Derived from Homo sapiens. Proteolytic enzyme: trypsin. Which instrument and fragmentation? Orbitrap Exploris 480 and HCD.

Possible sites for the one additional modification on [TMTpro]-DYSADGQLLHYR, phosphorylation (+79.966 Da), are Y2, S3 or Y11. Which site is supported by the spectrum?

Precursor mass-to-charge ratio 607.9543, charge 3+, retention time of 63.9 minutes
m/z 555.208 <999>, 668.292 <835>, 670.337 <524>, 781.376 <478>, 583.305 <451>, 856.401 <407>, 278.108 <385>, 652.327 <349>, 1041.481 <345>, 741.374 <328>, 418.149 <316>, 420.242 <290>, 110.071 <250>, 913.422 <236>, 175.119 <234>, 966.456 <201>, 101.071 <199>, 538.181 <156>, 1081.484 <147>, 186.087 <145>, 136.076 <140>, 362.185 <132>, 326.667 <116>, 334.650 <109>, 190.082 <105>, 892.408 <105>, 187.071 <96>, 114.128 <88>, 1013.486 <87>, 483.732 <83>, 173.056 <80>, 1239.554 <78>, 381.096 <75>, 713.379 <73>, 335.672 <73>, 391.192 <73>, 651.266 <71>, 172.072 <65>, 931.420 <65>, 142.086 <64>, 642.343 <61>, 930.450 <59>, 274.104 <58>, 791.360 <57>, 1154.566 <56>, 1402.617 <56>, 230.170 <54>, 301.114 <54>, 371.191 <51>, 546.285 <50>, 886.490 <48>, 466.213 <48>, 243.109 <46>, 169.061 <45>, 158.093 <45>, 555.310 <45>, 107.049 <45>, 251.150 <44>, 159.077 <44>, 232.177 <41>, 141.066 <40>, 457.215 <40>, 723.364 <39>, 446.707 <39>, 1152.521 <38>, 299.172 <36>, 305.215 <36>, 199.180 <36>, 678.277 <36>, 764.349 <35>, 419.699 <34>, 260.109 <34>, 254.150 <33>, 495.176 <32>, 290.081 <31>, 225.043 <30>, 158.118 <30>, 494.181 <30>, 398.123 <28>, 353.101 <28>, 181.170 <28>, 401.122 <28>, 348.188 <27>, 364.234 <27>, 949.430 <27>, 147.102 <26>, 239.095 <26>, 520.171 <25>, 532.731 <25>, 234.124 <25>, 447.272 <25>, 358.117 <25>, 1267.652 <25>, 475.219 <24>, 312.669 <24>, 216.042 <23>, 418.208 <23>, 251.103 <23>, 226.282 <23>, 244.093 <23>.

The site is Y11, and the peptide is written [TMTpro]-DYSADGQLLHY[Phospho]R. Y11, not S3, is consistent with y3 at 555.208, y4 at 668.292 and b3 at 670.337. The evidence from y3 at 555.208, y4 at 668.292 and b3 at 670.337 fits Y11 and not Y2.

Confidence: 0.99
Labelled peaks: y1 +R = 175.119, y2 +Y[Phospho] = 418.149, y3 +H = 555.208, y3²⁺ = 278.108, y4 +L = 668.292, y4²⁺ = 334.650, y5 +L = 781.376, y5²⁺ = 391.192, y7 +GQ = 966.456, y7²⁺ = 483.732, y8 +D = 1081.484, y9 +A = 1152.521, y10 +S = 1239.554, y11 +Y = 1402.617, b1 +[TMTpro]-D = 420.242, b2 +Y = 583.305, b3 +S = 670.337, b4 +A = 741.374, b5 +D = 856.401, b6 +G = 913.422, b7 +Q = 1041.481, b8 +L = 1154.566, b9 +L = 1267.652, y1-NH3 = 158.093, y2-NH3 = 401.122, y3-NH3 = 538.181, y4-NH3 = 651.266, y5-NH3 = 764.349, y6-NH3 = 892.408, y6-NH3²⁺ = 446.707, y7-NH3 = 949.430, y7-NH3²⁺ = 475.219, y8-NH3²⁺ = 532.731, b3-H2O = 652.327, b4-H2O = 723.364, a2 = 555.310, a3 = 642.343, a4 = 713.379, a7 = 1013.486, SA-H2O internal = 141.066, SA internal = 159.077, DG internal = 173.056, GQ internal = 186.087, AD internal = 187.071, ADG internal = 244.093, YS internal = 251.103, LH internal = 251.150, SAD internal = 274.104, GQL internal = 299.172, DGQ internal = 301.114, HY[Phospho]-CO internal = 353.101, LLH internal = 364.234, HY[Phospho] internal = 381.096, LHY[Phospho] internal = 494.181, imm Q = 101.071, imm H = 110.071, imm Y = 136.076, imm Y(ph) = 216.042, tag ion = 305.215